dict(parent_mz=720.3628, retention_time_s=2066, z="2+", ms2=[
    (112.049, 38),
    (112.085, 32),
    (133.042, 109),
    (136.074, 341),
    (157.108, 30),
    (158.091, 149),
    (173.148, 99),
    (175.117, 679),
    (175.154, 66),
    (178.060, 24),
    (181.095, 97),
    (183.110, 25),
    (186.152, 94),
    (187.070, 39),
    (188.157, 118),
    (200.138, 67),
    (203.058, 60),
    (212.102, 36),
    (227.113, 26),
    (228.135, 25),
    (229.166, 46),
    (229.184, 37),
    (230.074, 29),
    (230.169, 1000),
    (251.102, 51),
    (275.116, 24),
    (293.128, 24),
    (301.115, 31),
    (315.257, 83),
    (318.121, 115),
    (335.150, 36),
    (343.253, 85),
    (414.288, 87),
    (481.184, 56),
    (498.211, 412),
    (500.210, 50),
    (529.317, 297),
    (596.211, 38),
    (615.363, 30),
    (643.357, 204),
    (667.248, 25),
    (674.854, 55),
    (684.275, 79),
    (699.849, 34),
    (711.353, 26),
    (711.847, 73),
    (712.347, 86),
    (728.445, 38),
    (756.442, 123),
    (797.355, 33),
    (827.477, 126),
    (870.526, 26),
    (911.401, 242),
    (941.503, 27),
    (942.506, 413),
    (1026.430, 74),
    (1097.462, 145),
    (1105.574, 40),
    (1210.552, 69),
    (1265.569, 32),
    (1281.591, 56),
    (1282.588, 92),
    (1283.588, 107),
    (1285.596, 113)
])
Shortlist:
#1 (+229.16)-LADNIADYC(+57.02)R [0.99]
Modified residues: a TMT 6/10/11-plex tag on the N-terminus and carbamidomethylation on C9
Elemental formula: C58[13C]4H99N16[15N]O20S
Precursor error: +2.3 ppm
Explained intensity: 78%
Backbone bonds with an ion: 9 of 9
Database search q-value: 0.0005
From protein: Uroporphyrinogen decarboxylase (HaLaN_10514, A0A699Z6C7)
Observed mass: 1438.711 Da
Residues the ladder does not order: none
Interpreted peaks: 112.085 = Imm-R-NH3; 133.042 = Imm-C(cam); 136.074 = Imm-Y; 157.108 = y1-H2O; 158.091 = y1-NH3; 175.117 = y1; 187.070 = internal-AD; 200.138 = internal-NI-CO; 228.135 = internal-NI; 230.074 = internal-DN; 230.169 = tag ion; 301.115 = internal-ADN; 315.257 = a1; 318.121 = y2-NH3; 335.150 = y2; 343.253 = b1; 414.288 = b2; 481.184 = y3-NH3; 498.211 = y3; 529.317 = b3; 596.211 = y4-NH3; 615.363 = a4; 643.357 = b4; 667.248 = y5-NH3; 684.275 = y5; 711.353 = precursor-H2O++; 711.847 = precursor-NH3++; 712.347 = precursor-NH3++ 13C; 728.445 = a5; 756.442 = b5; 797.355 = y6; 827.477 = b6; 911.401 = y7; 942.506 = b7; 1026.430 = y8; 1097.462 = y9; 1105.574 = b8

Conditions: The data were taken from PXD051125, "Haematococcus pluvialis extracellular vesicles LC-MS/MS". Experimental condition: organism: Haematococcus pluvialis; material: extracellular vesicles from culture medium; treatment: high light (350 µmol/m2/s) and sodium acetate (45 mM) stress; extract: exosome protein extraction kit, tryptic peptides; method: TMT labelling, HPLC fractionation, LC-MS/MS. Digestion enzyme: trypsin.